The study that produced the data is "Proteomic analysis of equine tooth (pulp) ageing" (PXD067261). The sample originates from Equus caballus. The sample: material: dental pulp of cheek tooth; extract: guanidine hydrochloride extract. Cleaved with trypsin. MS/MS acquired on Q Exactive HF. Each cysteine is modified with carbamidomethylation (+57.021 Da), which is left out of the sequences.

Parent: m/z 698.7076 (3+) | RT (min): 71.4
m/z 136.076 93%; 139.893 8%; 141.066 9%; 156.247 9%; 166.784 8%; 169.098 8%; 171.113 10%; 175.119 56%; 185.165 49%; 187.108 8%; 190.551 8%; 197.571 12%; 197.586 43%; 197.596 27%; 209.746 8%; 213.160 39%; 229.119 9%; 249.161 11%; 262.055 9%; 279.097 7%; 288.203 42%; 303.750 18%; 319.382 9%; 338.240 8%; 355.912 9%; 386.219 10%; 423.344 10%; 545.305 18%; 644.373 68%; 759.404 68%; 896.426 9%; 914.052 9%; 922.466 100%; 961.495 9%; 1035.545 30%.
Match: VILGMM(+15.99)TPTVLYDVQELR
Probability: 0.55
Close rivals: VILGM(+15.99)MTPTVLYDVQELR, probability 0.35
The site of the modification is ambiguous.
Protein match: Annexin (ANXA4, F6S9R7)
Taxon: Equus caballus
Marked peaks (first sequence):
175.12  y_1
288.20  y_2
545.31  y_4
644.37  y_5
759.40  y_6
922.47  y_7
1035.55  y_8
213.16  b_2
185.17  a_2
171.11  internal-LG
279.10  internal-YD
136.08  imm Y